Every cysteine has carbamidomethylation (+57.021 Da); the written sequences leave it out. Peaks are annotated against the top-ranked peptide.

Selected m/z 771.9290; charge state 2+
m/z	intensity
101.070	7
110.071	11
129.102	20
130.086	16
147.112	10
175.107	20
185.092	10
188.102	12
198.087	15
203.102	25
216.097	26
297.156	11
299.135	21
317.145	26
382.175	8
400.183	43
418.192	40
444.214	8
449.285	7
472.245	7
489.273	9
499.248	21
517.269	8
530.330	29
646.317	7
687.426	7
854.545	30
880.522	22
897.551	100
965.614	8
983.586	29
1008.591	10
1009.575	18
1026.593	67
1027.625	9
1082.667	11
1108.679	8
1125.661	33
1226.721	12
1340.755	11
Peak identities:
147.112,y1 +K
530.330,y5
897.551,y8 +PLR(cit)
449.285,y8(2+)
1026.593,y9 +E
1125.661,y10 +V
1226.721,y11 +T
1340.755,y12 +N
203.102,b2 +TT
317.145,b3 +N
418.192,b4 +T
129.102,y1-18
130.086,y1-17
880.522,y8-17
1008.591,y9-18
1009.575,y9-17
185.092,b2-18
299.135,b3-18
400.183,b4-18
499.248,b5-18
175.107,a2
188.102,int TN-28
198.087,int TN-18
216.097,int TN
Putative peptide: TTNTVEPLR(cit)GNLVK (prob. 60%); alternatively TTNTVEPLRGN(deam)LVK (prob. 35%)
The peaks do not settle the modification site.
Protein match: Lymphocyte antigen 6D (LY6D, Q14210); Organism: Homo sapiens

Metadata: Material from Homo sapiens was analysed. The peptides result from digestion with trypsin. Fragmentation: HCD.